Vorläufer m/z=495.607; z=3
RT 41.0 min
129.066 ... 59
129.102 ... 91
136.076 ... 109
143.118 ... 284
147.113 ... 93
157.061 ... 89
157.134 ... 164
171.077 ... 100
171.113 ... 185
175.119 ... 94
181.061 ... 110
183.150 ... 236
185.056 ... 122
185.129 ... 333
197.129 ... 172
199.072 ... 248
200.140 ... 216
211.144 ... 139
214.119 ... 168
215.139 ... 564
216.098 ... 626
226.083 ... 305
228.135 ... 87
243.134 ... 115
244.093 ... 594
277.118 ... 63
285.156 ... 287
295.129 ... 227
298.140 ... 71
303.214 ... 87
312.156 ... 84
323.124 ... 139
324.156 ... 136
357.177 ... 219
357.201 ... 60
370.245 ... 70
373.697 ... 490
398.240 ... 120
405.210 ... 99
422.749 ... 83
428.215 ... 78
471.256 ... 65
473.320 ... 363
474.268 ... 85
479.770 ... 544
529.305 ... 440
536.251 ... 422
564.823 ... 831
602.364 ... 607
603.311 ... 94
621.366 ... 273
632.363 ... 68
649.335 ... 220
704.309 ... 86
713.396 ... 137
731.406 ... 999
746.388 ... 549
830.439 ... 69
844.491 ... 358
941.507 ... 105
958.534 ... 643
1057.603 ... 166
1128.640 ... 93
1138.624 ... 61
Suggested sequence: NEIAVNIEEGIRK
How sure: almost certain, 99%
PTMs: none
Calculated mass: 1483.7995 Da
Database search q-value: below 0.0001
Measured neutral mass: 1483.799 Da
Order not fixed by the main ion series: N1-E2, G10-I11
Annotation: 731.406 -> y6+, 564.823 -> y10++, 958.534 -> y8+, 216.098 -> a2+, 602.364 -> y5+, 244.093 -> b2+, 479.770 -> y8++, 529.305 -> y9++, 473.320 -> y4+, 844.491 -> y7+, 185.129 -> internal-IA, 226.083 -> b2-H2O+, 285.156 -> internal-AVN, 143.118 -> internal-AV-CO, 621.366 -> y11++, 357.177 -> b3+, 200.140 -> y3-NH3++, 171.113 -> internal-AV, 214.119 -> internal-VN, 1057.603 -> y9+, 157.134 -> internal-IA-CO, 713.396 -> y6-H2O+, 398.240 -> internal-IAVN, 941.507 -> y8-NH3+, 147.113 -> y1+, 1128.640 -> y10+, 129.102 -> y1-H2O+, 303.214 -> y2+, 228.135 -> internal-NI, 422.749 -> y7++, 428.215 -> b4+, 471.256 -> y8-NH3++, 357.201 -> y6-H2O++
Further peaks fit a co-eluting peptide: EIPLMTER, charge 2, m/z 494.76; its peaks: 175.119 -> y1+, 243.134 -> b2+, 405.210 -> y3+, 536.251 -> y4+, 649.335 -> y5+, 746.388 -> y6+

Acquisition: The study covers Sulfurospirillum multivorans and Sulfurospirillum cavolei NBRC 109482. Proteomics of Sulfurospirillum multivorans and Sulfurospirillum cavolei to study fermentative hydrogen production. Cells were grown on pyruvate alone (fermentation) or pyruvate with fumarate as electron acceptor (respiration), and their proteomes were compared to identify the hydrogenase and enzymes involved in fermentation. Experimental condition: material: cells; extract: crude extract, short SDS gel cleanup. Proteolytic enzyme: trypsin. Precursors were fragmented using HCD; instrument: Orbitrap Fusion.